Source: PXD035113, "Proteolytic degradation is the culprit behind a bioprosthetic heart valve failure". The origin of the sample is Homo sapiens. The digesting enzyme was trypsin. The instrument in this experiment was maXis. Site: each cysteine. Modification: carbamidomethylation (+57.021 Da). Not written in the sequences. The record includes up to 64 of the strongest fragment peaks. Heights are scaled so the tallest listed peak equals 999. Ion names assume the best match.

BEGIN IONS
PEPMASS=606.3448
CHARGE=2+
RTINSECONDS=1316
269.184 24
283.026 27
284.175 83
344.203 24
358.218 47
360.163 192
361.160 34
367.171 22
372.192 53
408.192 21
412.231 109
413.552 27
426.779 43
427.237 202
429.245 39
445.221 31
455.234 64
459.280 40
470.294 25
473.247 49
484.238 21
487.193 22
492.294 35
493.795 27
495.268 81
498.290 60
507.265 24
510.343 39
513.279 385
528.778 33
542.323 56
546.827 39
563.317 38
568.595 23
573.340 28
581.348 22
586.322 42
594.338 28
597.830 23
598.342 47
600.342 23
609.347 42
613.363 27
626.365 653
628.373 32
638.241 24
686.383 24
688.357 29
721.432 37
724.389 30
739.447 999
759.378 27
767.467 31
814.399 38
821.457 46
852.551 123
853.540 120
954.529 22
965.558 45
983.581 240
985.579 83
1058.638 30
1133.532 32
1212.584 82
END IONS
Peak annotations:
- 284.175: y2
- 344.203: internal VMI
- 358.218: internal MIL
- 360.163: b3
- 412.231: y4
- 426.779: y8^2
- 455.234: b4-H2O
- 473.247: b4
- 492.294: y9^2
- 495.268: y5-H2O
- 513.279: y5
- 586.322: b5
- 597.830: precursor-NH3^2
- 609.347: y6-NH3
- 626.365: y6
- 721.432: y7-H2O
- 739.447: y7
- 852.551: y8
- 965.558: y9-H2O
- 983.581: y9
Suggested sequence: EVMILITGAHK (0.99)
Formula: C54H94N14O15S
Matched intensity: 65%
Neutral mass: 1210.675 Da
Order not shown by the fragments: E1-V2, G8-A9, H10-K11